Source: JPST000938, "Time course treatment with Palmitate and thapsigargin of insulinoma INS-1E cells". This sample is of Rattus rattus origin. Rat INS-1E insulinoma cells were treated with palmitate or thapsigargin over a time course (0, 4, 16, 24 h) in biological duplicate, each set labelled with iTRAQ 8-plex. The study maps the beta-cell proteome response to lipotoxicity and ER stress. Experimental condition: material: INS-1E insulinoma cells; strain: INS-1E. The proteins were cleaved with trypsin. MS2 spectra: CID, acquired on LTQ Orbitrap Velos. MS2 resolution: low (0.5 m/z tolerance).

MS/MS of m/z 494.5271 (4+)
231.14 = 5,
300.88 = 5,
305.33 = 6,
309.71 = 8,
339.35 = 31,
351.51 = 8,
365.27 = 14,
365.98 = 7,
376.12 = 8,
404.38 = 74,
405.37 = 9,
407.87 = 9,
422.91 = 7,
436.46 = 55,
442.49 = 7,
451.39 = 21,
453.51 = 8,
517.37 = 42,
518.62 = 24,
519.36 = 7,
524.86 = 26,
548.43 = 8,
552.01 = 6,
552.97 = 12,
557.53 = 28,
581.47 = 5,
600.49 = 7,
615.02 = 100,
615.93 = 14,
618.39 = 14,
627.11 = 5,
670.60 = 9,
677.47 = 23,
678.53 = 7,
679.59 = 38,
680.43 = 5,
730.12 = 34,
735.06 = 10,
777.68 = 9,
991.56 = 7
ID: [iTRAQ8plex]-VLTEDELGHPEK[iTRAQ8plex]
Posterior probability: 99%
Modifications: an iTRAQ 8-plex tag on the N-terminus and an iTRAQ 8-plex tag on K12
Monoisotopic mass: 1974.0883 Da
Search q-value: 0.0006
Order not shown by the fragments: P10-E11
Assigned peaks: {"339.35": "y3++", "404.38": "b1", "405.37": "b1 M+1", "407.87": "y4++", "436.46": "y5++", "451.39": "y1", "453.51": "y9+++", "517.37": "b2", "524.86": "y11+++", "548.43": "y7-H2O++", "552.97": "b7++", "557.53": "y7++", "581.47": "b8++", "600.49": "b3-H2O", "615.02": "y8++", "618.39": "b3", "670.60": "y9-H2O++", "677.47": "y3", "678.53": "y3 M+1", "679.59": "y9++", "730.12": "y10++", "777.68": "y11-H2O++", "991.56": "b6"}